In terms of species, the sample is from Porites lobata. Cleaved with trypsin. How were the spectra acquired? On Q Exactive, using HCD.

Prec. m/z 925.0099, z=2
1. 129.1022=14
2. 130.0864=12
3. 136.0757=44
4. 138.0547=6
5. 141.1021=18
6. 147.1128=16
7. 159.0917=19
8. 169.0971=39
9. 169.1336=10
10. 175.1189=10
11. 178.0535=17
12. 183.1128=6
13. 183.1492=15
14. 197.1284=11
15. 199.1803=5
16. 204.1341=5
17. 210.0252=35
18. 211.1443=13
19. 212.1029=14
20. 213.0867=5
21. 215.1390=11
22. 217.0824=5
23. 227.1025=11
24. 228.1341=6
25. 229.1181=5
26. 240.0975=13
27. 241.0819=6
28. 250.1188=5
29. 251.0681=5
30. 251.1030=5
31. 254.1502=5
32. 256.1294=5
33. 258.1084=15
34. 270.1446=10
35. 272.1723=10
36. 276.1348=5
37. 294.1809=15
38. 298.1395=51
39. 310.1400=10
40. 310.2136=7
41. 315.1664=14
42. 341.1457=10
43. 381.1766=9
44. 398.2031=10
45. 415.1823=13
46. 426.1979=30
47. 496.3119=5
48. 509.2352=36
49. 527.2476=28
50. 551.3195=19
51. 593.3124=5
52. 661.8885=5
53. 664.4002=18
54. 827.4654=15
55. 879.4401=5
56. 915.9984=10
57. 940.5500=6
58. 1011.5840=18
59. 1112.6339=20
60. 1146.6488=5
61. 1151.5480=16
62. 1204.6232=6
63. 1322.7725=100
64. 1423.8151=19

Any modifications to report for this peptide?
No, none to report.

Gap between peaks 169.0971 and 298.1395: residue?
Observed difference: 129.0424. Matching residue: glutamate (E). Residue mass: 129.0426.

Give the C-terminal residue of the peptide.
The residue is lysine (K).

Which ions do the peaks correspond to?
[(147.1128, "y1"), (294.1809, "y2"), (551.3195, "y5"), (664.4002, "y6"), (827.4654, "y7"), (940.5500, "y8"), (1011.5840, "y9"), (1112.6339, "y10"), (1322.7725, "y12"), (661.8885, "y12++"), (1423.8151, "y13"), (169.0971, "b2"), (298.1395, "b3"), (426.1979, "b4"), (527.2476, "b5"), (129.1022, "y1-H2O"), (130.0864, "y1-NH3"), (509.2352, "b5-H2O"), (141.1021, "a2"), (270.1446, "a3"), (398.2031, "a4"), (915.9984, "parent-H2O++"), (183.1492, "int(PL-CO)"), (197.1284, "int(LT-H2O)"), (211.1443, "int(PL)"), (215.1390, "int(LT)"), (240.0975, "int(EQ-H2O)"), (258.1084, "int(EQ)"), (496.3119, "int(PLTAL)"), (136.0757, "imm. Y")]

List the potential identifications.
PAEQTPLTALYIGSLFK (99%)

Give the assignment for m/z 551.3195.
The m/z 551.3195 peak is y5, meaning the last 5 residues (GSLFK), charge 1+.